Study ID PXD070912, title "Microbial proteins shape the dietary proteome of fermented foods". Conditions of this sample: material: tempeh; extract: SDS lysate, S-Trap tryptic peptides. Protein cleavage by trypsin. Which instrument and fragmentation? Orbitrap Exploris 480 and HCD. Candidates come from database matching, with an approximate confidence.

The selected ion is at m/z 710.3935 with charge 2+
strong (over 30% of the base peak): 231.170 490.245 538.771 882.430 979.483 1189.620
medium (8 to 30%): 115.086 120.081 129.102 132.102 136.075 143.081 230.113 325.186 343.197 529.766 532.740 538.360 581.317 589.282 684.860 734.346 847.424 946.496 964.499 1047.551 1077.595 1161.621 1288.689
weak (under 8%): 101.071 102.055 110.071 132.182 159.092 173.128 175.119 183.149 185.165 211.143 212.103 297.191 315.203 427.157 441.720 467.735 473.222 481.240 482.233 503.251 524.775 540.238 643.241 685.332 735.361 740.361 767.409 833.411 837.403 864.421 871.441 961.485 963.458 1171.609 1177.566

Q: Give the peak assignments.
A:
* 132.102 = y1
* 231.170 = y2
* 538.360 = y5
* 1077.595 = y10
* 143.081 = b2
* 230.113 = b3
* 343.197 = b4
* 767.409 = b8
* 882.430 = b9
* 441.720 = b9(2+)
* 979.483 = b10
* 490.245 = b10(2+)
* 538.771 = b11(2+)
* 1189.620 = b12
* 1288.689 = b13
* 946.496 = y9-H2O
* 212.103 = b3-H2O
* 325.186 = b4-H2O
* 864.421 = b9-H2O
* 481.240 = b10-H2O(2+)
* 529.766 = b11-H2O(2+)
* 1171.609 = b12-H2O
* 115.086 = a2
* 315.203 = a4
* 1161.621 = a12
* 183.149 = internal PI-CO
* 211.143 = internal PI
* 427.157 = internal SSHD
* 110.071 = H immonium

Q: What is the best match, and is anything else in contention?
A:
#1 AASILSSHDPPIVL: 0.99

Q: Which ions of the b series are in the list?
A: b2, b3, b4, b8, b9, b10, b11, b12 and b13.

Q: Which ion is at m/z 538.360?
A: m/z 538.360 corresponds to y5, i.e. the last 5 residues (PPIVL), charge 1+.

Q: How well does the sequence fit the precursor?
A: The deviation from the calculated m/z of 710.3957 is -3.2 ppm.